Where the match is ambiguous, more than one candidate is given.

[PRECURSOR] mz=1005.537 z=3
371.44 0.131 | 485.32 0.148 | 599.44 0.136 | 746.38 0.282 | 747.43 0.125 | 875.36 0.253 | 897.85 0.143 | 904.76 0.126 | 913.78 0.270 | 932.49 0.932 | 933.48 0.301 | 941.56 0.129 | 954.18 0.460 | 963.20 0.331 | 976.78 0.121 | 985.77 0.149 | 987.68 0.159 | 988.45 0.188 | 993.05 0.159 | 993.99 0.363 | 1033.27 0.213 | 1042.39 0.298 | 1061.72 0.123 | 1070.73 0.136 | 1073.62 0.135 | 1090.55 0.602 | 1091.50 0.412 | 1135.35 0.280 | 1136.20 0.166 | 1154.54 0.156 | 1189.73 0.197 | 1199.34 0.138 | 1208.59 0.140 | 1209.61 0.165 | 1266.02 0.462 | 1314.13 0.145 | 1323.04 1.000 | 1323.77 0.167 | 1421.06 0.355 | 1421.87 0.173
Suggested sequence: ELTAGDKVGIAVATIATDVVSAGEFNNPVR
Confidence: very likely, 90%
Share of listed intensity explained: 79%
Cleavages seen: 10 of 29
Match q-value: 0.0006
Precursor neutral mass: 3013.589 Da
Stretches of unproven order: E1-V12, A13-V19, S21-A22, P28-V29
Ion assignments: 1323.04 = b27 2+; 932.49 = y8; 1090.55 = y10; 1266.02 = b26 2+; 954.18 = b20-H2O 2+; 1091.50 = y10 isotope; 1421.06 = b29 2+; 963.20 = b20 2+; 933.48 = y8 isotope; 1042.39 = b22 2+; 746.38 = y6; 1135.35 = b24 2+; 913.78 = b19 2+; 875.36 = y7; 1033.27 = b22-H2O 2+; 1189.73 = y11; 1154.54 = b12; 485.32 = y4; 1314.13 = b27-NH3 2+ or b27-H2O 2+; 1208.59 = b25 2+ or b13-NH3; 599.44 = y5; 1070.73 = b23 2+; 1073.62 = y10-NH3; 371.44 = y3; 904.76 = b19-H2O 2+; 747.43 = y6 isotope; 1061.72 = b23-H2O 2+

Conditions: The study's record names Bathymodiolus thermophilus and Bathymodiolus azoricus. The sample: material: gill tissue. Digest: trypsin. Fragment tolerance: 0.5 m/z.